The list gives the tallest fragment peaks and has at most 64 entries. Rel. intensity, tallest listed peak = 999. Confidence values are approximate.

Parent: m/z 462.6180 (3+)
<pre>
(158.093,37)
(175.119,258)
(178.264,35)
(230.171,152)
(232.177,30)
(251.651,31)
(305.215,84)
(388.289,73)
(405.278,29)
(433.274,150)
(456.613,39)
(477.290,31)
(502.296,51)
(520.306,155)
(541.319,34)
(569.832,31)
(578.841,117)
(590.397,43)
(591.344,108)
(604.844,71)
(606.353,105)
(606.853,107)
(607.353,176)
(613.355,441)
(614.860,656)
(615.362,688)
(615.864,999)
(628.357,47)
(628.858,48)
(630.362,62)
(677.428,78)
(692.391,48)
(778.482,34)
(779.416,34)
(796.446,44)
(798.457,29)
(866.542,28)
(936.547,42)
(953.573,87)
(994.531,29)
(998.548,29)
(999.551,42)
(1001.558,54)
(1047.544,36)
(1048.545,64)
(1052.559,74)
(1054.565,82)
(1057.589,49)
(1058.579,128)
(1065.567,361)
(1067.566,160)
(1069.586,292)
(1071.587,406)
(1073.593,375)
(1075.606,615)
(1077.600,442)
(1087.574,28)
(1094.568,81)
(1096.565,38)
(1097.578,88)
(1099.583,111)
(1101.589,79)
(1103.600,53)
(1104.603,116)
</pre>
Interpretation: (+304.21)-QSATSK(+304.21)R
Confidence: 90%
Mods: a TMTpro tag on the N-terminus and a TMTpro tag on K6
Molecular formula: C46[13C]14H106N14[15N]4O18
Monoisotopic mass: 1384.8284 Da
Precursor mass error: +2.7 ppm
Share of listed intensity explained: 15%
Protein: Myomesin-1 (Myom1, Q62234)
Position in protein: 200-206
Species: Mus musculus
Measured neutral mass: 1384.832 Da
Fragment annotation:
* 175.119 = y1 +R
* 866.542 = y5
* 953.573 = y6 +S
* 477.290 = y6++
* 433.274 = b1 +(+304.21)-Q
* 520.306 = b2 +S
* 591.344 = b3 +A
* 692.391 = b4 +T
* 779.416 = b5 +S
* 158.093 = y1-NH3
* 590.397 = y2-NH3
* 677.428 = y3-NH3
* 778.482 = y4-NH3
* 936.547 = y6-NH3
* 502.296 = b2-H2O
* 405.278 = a1
* 456.613 = parent-H2O+++
* 305.215 = cleaved tag

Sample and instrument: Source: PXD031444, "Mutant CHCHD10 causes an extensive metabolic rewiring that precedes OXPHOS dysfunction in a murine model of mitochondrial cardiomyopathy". Taxon: Mus musculus. Sample details: material: heart. Digestion of the proteins employed trypsin. Instrument = Orbitrap Fusion Lumos; fragmentation = HCD.